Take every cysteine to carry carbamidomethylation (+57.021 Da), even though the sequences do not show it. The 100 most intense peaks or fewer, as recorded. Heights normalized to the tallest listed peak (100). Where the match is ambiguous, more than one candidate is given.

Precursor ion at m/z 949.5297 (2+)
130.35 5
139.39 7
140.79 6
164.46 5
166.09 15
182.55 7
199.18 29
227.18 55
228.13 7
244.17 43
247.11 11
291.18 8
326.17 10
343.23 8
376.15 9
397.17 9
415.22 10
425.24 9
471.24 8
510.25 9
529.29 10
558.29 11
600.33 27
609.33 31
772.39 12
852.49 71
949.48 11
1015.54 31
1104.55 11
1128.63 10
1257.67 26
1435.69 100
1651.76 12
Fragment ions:
852.49	y8
227.18	b2
244.17	y2
1015.54	y9
199.18	a2
1257.67	y11
1128.63	y10
326.17	int(PDL)
415.22	int(LVSD)
425.24	int(PDLV)
510.25	int(PSPDL)
397.17	int(PSPD)
343.23	y3
Sequence: ILVSDIELYPSPDLVPK
P(correct): 0.90
Chemical formula: C89H144N18O27; Bonds covered: 7 of 16; Organism: Trichoplusia ni; Observed mass: 1897.045 Da; Cleavage: one end was not made by the enzyme

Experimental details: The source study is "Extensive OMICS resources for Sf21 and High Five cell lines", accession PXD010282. The study's record names Spodoptera frugiperda and Trichoplusia ni. Sample conditions: strain: High Five; material: cells; extract: tryptic peptides, high pH reversed-phase prefractionated; method: MaxQuant Andromeda peak list, HCD FTMS. Enzymatic digestion was performed using trypsin. Processing: isotope clusters collapsed and converted to charge 1; other peaks left as measured.